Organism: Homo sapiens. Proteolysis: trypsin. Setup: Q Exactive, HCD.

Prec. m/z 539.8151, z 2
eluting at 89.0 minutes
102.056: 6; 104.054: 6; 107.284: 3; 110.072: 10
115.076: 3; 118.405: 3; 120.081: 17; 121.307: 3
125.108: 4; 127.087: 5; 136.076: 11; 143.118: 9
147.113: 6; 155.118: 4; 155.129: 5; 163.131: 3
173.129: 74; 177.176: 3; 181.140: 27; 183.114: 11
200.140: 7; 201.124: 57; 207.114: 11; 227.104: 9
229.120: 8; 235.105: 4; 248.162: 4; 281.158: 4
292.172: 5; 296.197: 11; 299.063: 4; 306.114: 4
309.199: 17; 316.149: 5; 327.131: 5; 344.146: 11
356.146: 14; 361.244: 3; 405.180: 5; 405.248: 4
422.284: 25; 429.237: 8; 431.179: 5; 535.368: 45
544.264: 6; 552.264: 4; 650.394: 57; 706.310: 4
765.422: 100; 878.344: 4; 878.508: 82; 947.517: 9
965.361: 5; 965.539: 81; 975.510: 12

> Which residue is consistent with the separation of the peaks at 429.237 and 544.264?
With a residue mass of 115.027, aspartate (D) matches the gap of 115.027.

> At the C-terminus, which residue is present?
Arginine, symbol R.

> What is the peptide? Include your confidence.
LSLDDLLQR[Label:13C(6)]
Confidence in the match: very strong

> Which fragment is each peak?
181.140 -> y1 | 309.199 -> y2 | 422.284 -> y3 | 535.368 -> y4 | 650.394 -> y5 | 765.422 -> y6 | 878.508 -> y7 | 965.539 -> y8 | 201.124 -> b2 | 429.237 -> b4 | 544.264 -> b5 | 163.131 -> y1-H2O | 292.172 -> y2-NH3 | 183.114 -> b2-H2O | 296.197 -> b3-H2O | 173.129 -> a2 | 229.120 -> int LD | 316.149 -> int SLD | 344.146 -> int LDD | 431.179 -> int SLDD

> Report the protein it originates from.
Multifunctional protein CAD (CAD, P27708), residues 1723 to 1731.

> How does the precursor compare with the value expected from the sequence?
With a calculated m/z of 539.8136, the error comes to +2.9 ppm.

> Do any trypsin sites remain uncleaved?
Zero.